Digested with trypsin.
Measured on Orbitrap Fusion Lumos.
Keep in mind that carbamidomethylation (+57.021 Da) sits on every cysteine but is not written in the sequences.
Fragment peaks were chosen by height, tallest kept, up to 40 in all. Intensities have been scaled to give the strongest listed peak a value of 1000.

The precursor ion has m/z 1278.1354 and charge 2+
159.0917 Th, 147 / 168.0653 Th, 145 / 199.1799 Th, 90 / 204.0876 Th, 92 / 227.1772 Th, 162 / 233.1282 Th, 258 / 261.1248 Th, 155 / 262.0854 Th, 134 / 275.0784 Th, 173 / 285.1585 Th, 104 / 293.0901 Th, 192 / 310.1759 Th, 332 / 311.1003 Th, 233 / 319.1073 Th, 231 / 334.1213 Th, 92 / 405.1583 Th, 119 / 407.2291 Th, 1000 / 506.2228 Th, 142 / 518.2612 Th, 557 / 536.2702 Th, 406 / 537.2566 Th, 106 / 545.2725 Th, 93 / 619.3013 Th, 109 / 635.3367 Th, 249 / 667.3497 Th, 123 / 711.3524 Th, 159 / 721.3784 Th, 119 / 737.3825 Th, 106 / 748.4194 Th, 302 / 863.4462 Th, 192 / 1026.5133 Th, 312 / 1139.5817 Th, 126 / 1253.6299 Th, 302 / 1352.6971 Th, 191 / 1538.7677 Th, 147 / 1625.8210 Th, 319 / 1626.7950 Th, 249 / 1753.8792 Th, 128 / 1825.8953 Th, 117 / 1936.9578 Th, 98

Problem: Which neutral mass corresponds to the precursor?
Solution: 2554.256 Da, which is the difference m/z − 1.00728 multiplied by 2.

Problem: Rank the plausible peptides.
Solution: {"LLGNM(ox)WAQSWVNIYDLVEPYK": "firm"}

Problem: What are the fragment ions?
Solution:
imm(W) 159.0917
a2 199.1799
b2 227.1772
NM(ox) internal 262.0854
y2 310.1759
GNM(ox) internal 319.1073
M(ox)W internal 334.1213
M(ox)WA internal 405.1583
y3 407.2291
NIYD internal 506.2228
y4-H2O 518.2612
y4 536.2702
b5 545.2725
y5 635.3367
b6-CH4SO 667.3497
y6 748.4194
y7 863.4462
y8 1026.5133
y9 1139.5817
y10 1253.6299
y11 1352.6971
y12 1538.7677
y13 1625.8210
y14 1753.8792